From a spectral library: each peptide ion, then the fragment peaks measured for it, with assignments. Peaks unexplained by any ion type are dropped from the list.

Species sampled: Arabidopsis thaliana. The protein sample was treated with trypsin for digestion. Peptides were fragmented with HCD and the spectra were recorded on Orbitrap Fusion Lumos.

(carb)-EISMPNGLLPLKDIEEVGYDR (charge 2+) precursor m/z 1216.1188
173.055 <19> <b1>;
175.119 <18> <y1>;
211.144 <3> <int. LP>;
212.103 <7> <int. PN>;
215.139 <3> <int. IE-CO>;
243.134 <3> <int. IE>;
269.124 <18> <int. PNG>;
285.157 <3> <int. NGL>;
286.140 <26> <b2>;
339.240 <3> <int. PLK>;
345.177 <4> <a3>;
355.161 <64> <b3-H2O>;
373.172 <30> <b3>;
382.209 <23> <int. PNGL>;
486.202 <10> <b4-H2O>;
495.291 <14> <int. PNGLL>;
510.232 <12> <y4>;
609.301 <14> <y5>;
717.368 <7> <y12++>;
738.344 <10> <y6>;
755.311 <4> <b7-NH3>;
772.335 <3> <b7>;
773.911 <5> <y13++>;
858.966 <4> <y15++>;
867.391 <6> <y7>;
956.000 <6> <y17-NH3++>;
964.512 <36> <y17++>;
980.471 <25> <y8>;
1030.034 <3> <y18++>;
1030.531 <7> <y18++ isotope>;
1073.549 <7> <y19++>;
1095.503 <18> <y9>;
1130.090 <6> <y20++>;
1207.606 <13> <prec-NH3++>;
1223.593 <10> <y10>;
1336.688 <6> <y11>;
1416.705 <4> <y12-NH3>;
1433.727 <100> <y12>;
1546.809 <24> <y13>;
1659.886 <4> <y14>;
1830.958 <5> <y16>;
1910.989 <5> <y17-NH3>;
1928.011 <31> <y17>
Probability correct: 90%

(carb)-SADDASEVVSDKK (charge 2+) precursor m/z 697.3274
129.102 <42> <y1-H2O>;
130.086 <7> <y1-NH3>;
131.045 <22> <b1>;
131.082 <32> <int. AS-CO>;
141.066 <5> <int. AS-H2O>;
147.113 <21> <y1>;
159.076 <48> <int. AS>;
184.072 <45> <b2-H2O>;
185.056 <4> <int. SD-H2O>;
187.071 <13> <int. AD>;
202.083 <7> <b2>;
203.066 <4> <int. SD>;
217.082 <6> <int. SE>;
231.061 <12> <int. DD>;
244.130 <8> <int. DK>;
256.093 <6> <int. DAS-H2O>;
257.198 <7> <y2-H2O>;
274.104 <45> <int. DAS>;
275.208 <61> <y2>;
302.099 <43> <int. ADD>;
313.151 <5> <int. SDK-H2O>;
316.151 <13> <int. SEV>;
317.109 <12> <b3>;
331.162 <9> <int. SDK>;
373.135 <9> <int. ADDA>;
387.187 <5> <int. ASEV>;
389.131 <50> <int. DDAS>;
390.235 <16> <y3>;
414.126 <6> <b4-H2O>;
415.221 <4> <int. SEVV>;
430.229 <8> <int. VSDK>;
432.137 <39> <b4>;
446.241 <4> <y8++>;
459.257 <7> <y4-H2O>;
477.267 <72> <y4>;
481.761 <8> <y9++>;
485.163 <4> <b5-H2O>;
503.174 <26> <b5>;
539.276 <11> <y10++>;
572.196 <8> <b6-H2O>;
576.336 <52> <y5>;
587.785 <5> <y11-H2O++>;
590.206 <7> <b6>;
596.789 <19> <y11++>;
632.308 <19> <y12++>;
632.809 <19> <y12++ isotope>;
675.404 <43> <y6>;
688.317 <7> <prec-H2O++>;
688.816 <20> <prec-NH3++>;
689.315 <23> <prec-NH3++ isotope>;
701.237 <13> <b7-H2O>;
719.247 <4> <b7>;
786.438 <5> <y7-H2O>;
804.446 <37> <y7>;
873.465 <9> <y8-H2O>;
891.478 <100> <y8>;
944.502 <4> <y9-H2O>;
962.514 <52> <y9>;
1059.523 <5> <y10-H2O>;
1077.539 <40> <y10>;
1174.562 <7> <y11-H2O>;
1192.565 <44> <y11>;
1263.600 <10> <y12>
Probability correct: 90%